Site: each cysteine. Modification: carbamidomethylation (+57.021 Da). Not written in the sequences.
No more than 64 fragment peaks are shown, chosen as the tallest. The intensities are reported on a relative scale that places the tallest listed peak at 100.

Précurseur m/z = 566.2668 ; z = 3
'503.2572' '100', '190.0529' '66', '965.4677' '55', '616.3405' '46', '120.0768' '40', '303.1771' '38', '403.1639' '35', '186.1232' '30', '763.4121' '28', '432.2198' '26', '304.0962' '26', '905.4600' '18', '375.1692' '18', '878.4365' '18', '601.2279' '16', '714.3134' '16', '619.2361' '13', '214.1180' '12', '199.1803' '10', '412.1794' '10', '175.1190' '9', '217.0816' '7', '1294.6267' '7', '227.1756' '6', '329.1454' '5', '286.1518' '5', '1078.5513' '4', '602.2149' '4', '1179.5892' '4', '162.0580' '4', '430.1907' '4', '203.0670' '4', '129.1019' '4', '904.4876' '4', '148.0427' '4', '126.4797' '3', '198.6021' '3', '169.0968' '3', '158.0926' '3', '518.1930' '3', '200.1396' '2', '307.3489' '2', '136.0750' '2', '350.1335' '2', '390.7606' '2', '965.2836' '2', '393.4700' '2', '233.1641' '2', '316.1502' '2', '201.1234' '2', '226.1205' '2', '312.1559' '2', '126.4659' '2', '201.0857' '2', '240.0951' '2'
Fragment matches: y1 175.1190, y2 303.1771, y3 432.2198, y4 503.2572, y5 616.3405, y6 763.4121, y7 878.4365, y8 965.4677, y9 1078.5513, y10 1179.5892, y11 1294.6267, b1 190.0529, b2 304.0962, b3 403.1639, b4 518.1930, b5 619.2361, y1-NH3 158.0926, y2-NH3 286.1518, b5-H2O 601.2279, b5-NH3 602.2149, b6-H2O 714.3134, a1 162.0580, a3 375.1692, int(NV-CO) 186.1232, int(AE) 201.0857, int(IS) 201.1234, int(SD) 203.0670, int(NV) 214.1180, int(DT) 217.0816, int(VDT) 316.1502, int(NVD) 329.1454, int(SDF) 350.1335, int(NVDT) 430.1907
Hits: {"[Acetyl]-M[Oxidation]NVDTISDFLAEQR": "99%"}
Chemical formula: C71H113N19O27S; Theoretical neutral mass: 1695.7774 Da; Precursor mass error: +0.7 ppm; Explained intensity: 83%; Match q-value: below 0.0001; From protein: PCI domain-containing protein (SMACR_03510, A0A8S8ZHX5); Protein's organism: Sordaria macrospora; Precursor neutral mass: 1695.779 Da; Order not fixed by the main ion series: none

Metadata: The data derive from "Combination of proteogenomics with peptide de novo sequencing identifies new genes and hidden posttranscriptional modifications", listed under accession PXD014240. The sample material stems from Sordaria macrospora. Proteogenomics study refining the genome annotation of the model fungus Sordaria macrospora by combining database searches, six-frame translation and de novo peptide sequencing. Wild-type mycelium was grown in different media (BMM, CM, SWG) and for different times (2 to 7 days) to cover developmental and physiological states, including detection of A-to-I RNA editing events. Sample details: strain: R19027 (wild type); genotype: wild type; genome: PRJNA391581; material: mycelium; time: 7 days; medium: BMM liquid medium; method: trypsin digestion, pH 8. The protein sample was treated with trypsin for digestion.